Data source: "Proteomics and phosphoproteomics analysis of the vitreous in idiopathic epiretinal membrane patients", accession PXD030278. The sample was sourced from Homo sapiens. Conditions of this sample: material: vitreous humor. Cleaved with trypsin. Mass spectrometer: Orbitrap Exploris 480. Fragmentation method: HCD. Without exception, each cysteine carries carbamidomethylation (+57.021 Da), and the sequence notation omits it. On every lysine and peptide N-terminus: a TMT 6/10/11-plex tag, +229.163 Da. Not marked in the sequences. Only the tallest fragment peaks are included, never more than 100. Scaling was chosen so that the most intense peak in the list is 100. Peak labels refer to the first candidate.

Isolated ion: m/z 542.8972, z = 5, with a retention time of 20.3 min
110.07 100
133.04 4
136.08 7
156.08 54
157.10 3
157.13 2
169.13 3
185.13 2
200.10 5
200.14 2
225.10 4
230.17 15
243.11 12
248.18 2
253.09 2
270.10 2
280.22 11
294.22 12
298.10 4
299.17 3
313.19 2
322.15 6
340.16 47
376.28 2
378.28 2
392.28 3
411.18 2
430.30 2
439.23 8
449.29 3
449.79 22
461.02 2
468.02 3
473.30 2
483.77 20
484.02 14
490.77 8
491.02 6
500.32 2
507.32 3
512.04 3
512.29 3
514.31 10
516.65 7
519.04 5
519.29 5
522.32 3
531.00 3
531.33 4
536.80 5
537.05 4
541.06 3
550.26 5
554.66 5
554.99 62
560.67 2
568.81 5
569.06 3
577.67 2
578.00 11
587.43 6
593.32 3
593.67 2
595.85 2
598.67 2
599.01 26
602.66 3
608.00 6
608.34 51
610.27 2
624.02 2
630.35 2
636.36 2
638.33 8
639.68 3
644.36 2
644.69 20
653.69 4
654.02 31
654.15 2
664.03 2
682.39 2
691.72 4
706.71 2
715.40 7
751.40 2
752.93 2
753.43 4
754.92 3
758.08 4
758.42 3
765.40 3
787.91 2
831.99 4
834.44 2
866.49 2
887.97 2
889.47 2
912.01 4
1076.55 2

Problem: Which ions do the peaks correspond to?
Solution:
156.08  y1
243.11  y2
340.16  y3
439.23  y4
638.33  y6
751.40  y7
587.43  b1
294.22  b1 2+
392.28  b3 2+
449.79  b4 2+
514.31  b5 2+
595.85  b6 2+
516.65  b7 3+
831.99  b8 2+
554.99  b8 3+
912.01  b9 2+
608.34  b9 3+
654.02  b10 3+
691.72  b11 3+
715.40  b12 3+
758.08  b13 3+
225.10  y2-H2O
322.15  y3-H2O
550.26  y5-NH3
157.13  int LA-CO
185.13  int LA
200.10  int AQ
270.10  int CH-CO
298.10  int CH
299.17  int AQV
313.19  int LAQ
411.18  int CHL
636.36  int YKD
765.40  int DEYK
110.07  H immonium
133.04  C(cam) immonium
136.08  Y immonium
230.17  intact tag

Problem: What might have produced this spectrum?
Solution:
1) KPVDEYKDCHLAQVPSH, almost certain

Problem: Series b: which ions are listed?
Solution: b1, b3, b4, b5, b6, b7, b8, b9, b10, b11, b12 and b13.